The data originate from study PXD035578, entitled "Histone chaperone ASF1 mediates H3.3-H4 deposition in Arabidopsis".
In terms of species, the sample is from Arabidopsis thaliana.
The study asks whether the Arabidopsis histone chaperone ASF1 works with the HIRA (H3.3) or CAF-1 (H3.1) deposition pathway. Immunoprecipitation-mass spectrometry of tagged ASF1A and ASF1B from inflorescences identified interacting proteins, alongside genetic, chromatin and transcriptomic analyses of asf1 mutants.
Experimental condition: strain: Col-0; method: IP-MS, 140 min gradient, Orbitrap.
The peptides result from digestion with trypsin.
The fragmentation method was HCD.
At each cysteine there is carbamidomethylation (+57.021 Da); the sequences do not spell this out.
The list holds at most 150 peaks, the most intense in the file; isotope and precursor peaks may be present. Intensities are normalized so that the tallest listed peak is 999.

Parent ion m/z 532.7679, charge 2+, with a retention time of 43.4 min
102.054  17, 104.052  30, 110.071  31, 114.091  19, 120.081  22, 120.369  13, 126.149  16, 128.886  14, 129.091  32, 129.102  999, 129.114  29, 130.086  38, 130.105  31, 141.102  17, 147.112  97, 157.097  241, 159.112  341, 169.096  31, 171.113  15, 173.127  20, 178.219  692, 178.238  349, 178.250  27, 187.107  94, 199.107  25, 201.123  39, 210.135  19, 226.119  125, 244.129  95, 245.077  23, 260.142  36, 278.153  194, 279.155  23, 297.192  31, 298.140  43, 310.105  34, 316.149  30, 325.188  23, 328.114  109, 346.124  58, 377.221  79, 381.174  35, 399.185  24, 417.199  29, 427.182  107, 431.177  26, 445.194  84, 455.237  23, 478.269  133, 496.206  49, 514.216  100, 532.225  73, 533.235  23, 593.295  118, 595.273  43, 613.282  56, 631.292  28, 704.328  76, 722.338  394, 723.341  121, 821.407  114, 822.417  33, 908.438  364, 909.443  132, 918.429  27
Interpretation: GVSVEDTVMK - confident, 99%
PTMs: none; Monoisotopic mass: 1063.5220 Da; Bond coverage: 8 of 9; Observed mass: 1063.521 Da
Explained peaks: y1 +K = 147.112, y2 +M = 278.153, y3 +V = 377.221, y4 +T = 478.269, y5 +D = 593.295, y6 +E = 722.338, y7 +V = 821.407, y8 +S = 908.438, b2 +GV = 157.097, b3 +S = 244.129, b9 = 918.429, y1-NH3 = 130.086, y2-H2O = 260.142, y6-H2O = 704.328, b3-H2O = 226.119, b4-H2O = 325.188, a2 = 129.102, internal-VS-CO = 159.112, internal-VS-H2O = 169.096, internal-TV-CO = 173.127, internal-VS = 187.107, internal-TV = 201.123, internal-ED = 245.077, internal-SVE-H2O = 298.140, internal-SVE = 316.149, internal-EDT-H2O = 328.114, internal-EDT = 346.124, internal-SVED = 431.177, internal-VEDT = 445.194, immonium E = 102.054, immonium M = 104.052, a2+i = 130.105, y2+i = 279.155, y6+i = 723.341, y7+i = 822.417, y8+i = 909.443